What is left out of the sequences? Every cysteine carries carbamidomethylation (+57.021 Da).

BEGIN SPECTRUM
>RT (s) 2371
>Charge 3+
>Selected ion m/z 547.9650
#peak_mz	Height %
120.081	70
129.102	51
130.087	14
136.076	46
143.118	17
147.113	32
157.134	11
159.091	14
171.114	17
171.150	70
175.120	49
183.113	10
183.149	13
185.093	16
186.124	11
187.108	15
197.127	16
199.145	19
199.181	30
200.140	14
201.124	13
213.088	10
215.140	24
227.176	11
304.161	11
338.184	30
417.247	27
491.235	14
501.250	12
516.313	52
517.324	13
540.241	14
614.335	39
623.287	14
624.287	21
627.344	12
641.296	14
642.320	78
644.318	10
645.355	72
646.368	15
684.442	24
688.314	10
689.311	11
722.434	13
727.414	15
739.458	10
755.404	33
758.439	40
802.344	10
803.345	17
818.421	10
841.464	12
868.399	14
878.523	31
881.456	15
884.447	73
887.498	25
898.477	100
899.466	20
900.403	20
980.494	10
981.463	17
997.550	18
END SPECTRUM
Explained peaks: 175.120 is y1; 304.161 is y2; 417.247 is y3; 516.313 is y4; 627.344 is y5-H2O; 642.320 is b5; 645.355 is y5; 727.414 is a6; 755.404 is b6; 758.439 is y6; 884.447 is b7; 980.494 is b8-NH3
Top hit: IRNEEIQ[+0.9840]IEVIER - high
Mods: deamidation on Q7
Chemical formula: C70H120N20O25
Monoisotopic mass: 1640.8733 Da
Bond coverage: 8 of 12
Precursor neutral mass: 1640.873 Da

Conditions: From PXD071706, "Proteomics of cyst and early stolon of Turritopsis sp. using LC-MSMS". Protein digestion was performed with trypsin. Measured on LTQ Orbitrap (HCD).